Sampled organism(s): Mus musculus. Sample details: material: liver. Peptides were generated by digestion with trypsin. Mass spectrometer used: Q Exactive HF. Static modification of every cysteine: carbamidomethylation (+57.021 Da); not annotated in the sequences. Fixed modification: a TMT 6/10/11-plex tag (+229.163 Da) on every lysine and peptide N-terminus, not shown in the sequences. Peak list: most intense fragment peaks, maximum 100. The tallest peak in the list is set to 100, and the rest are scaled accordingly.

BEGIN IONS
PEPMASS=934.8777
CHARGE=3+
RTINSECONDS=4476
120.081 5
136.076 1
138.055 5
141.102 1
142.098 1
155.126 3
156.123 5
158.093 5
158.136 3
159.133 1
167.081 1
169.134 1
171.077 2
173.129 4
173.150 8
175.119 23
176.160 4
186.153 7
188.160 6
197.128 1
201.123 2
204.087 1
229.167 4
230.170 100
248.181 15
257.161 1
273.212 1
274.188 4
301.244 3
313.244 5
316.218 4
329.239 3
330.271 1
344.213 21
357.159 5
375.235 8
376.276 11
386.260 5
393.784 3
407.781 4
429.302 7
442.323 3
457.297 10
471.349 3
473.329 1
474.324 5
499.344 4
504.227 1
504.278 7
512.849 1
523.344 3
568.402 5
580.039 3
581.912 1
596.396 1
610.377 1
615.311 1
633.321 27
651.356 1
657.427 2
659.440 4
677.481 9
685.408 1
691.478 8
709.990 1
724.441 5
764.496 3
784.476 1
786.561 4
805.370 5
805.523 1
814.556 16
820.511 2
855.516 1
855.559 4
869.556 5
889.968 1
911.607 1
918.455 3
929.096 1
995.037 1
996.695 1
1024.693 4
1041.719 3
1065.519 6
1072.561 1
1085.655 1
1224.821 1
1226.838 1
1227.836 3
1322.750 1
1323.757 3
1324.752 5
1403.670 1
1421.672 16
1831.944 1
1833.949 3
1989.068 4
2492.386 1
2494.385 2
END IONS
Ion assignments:
| m/z | ion |
|---|---|
| 175.119 | y1 |
| 274.188 | y2 |
| 375.235 | y3 |
| 504.278 | y4 |
| 633.321 | y5 |
| 805.370 | y7 |
| 918.455 | y8 |
| 1065.519 | y9 |
| 1421.672 | y12 |
| 889.968 | y13++ |
| 1989.068 | y15 |
| 995.037 | y15++ |
| 344.213 | b1 |
| 457.297 | b2 |
| 814.556 | b3 |
| 407.781 | b3++ |
| 911.607 | b4 |
| 1024.693 | b5 |
| 512.849 | b5++ |
| 691.478 | b6++ |
| 805.523 | b8++ |
| 869.556 | b9++ |
| 1085.655 | b13++ |
| 158.093 | y1-NH3 |
| 257.161 | y2-NH3 |
| 615.311 | y5-H2O |
| 1403.670 | y12-H2O |
| 316.218 | a1 |
| 429.302 | a2 |
| 786.561 | a3 |
| 996.695 | a5 |
| 357.159 | internal PMQ |
| 504.227 | internal PMQF |
| 568.402 | internal LKP |
| 120.081 | immonium F |
| 230.170 | cleaved tag |
What it could be:
#1 NLKPIKPMQFLGDEETVR 0.99
Mods: only the fixed ones | Molecular formula: C118[13C]12H215N28[15N]3O34S | Theoretical neutral mass: 2801.6082 Da | Precursor mass error: +1.1 ppm | Bond coverage: 15 of 17 | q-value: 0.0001 | From protein: Phosphoglycerate mutase 1 (Pgam1, Q9DBJ1) | Location: 223-240